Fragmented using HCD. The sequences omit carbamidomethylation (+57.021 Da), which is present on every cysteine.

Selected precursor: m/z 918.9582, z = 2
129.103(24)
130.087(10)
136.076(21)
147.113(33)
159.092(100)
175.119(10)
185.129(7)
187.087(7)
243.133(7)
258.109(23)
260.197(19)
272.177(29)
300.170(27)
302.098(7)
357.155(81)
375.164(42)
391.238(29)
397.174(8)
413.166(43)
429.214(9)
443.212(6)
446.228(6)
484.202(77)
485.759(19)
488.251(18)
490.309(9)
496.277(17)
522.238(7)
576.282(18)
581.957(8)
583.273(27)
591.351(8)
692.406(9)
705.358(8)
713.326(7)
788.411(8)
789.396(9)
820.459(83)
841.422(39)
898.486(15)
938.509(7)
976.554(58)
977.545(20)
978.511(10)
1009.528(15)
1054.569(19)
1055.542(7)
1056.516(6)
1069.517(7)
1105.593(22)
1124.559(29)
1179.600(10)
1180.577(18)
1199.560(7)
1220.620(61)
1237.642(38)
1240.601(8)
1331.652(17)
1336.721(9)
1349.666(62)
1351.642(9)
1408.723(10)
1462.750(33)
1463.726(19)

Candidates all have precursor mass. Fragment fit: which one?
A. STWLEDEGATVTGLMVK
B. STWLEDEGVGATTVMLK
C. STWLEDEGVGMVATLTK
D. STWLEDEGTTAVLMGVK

Answer: B, STWLEDEGVGATTVMLK. Matched b and y ions: 9 for A, 14 for B, 9 for C and 8 for D.

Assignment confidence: 0.99
Peak identities: 129.103 -> y(1)-H2O | 130.087 -> y(1)-NH3 | 147.113 -> y(1) | 159.092 -> imm(W) | 243.133 -> LE internal | 260.197 -> y(2) | 272.177 -> WL-CO internal | 300.170 -> WL internal | 302.098 -> DEG internal | 357.155 -> b(3)-H2O | 375.164 -> b(3) | 391.238 -> y(3) | 429.214 -> WLE internal | 488.251 -> b(4) | 490.309 -> y(4) | 591.351 -> y(5) | 692.406 -> y(6) | 820.459 -> y(8) | 976.554 -> y(10) | 1105.593 -> y(11) | 1220.620 -> y(12) | 1331.652 -> y(13)-H2O | 1349.666 -> y(13) | 1462.750 -> y(14)